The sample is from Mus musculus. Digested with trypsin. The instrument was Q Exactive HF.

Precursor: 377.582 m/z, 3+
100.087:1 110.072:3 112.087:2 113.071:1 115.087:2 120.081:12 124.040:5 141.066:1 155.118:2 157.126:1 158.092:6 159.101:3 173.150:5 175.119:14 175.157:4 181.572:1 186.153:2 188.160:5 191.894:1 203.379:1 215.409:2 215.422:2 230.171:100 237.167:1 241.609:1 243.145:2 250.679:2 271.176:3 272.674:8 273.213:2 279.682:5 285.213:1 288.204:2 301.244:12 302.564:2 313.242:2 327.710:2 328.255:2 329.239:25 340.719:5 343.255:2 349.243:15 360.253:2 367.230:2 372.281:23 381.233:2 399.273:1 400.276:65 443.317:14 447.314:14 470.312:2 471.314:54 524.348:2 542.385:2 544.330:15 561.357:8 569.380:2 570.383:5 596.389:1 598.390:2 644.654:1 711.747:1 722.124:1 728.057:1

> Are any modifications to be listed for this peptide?
Yes, a TMT 6/10/11-plex tag on the N-terminus and a TMT 6/10/11-plex tag on K7.

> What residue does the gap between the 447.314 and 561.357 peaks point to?
A residue mass of 114.043, that of asparagine (N), matches the observed gap of 114.043.

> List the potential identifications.
[+229.1629]-VAAVNAK[+229.1629]
Probability: 0.90

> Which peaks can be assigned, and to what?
{"447.31": "y2", "561.36": "y3", "329.24": "b1", "400.28": "b2", "471.31": "b3", "570.38": "b4", "544.33": "y3-NH3", "301.24": "a1", "372.28": "a2", "443.32": "a3", "542.39": "a4", "230.17": "intact tag"}

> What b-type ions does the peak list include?
b1, b2, b3 and b4.

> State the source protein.
Titin (Ttn, A2ASS6), residues 31206 to 31212.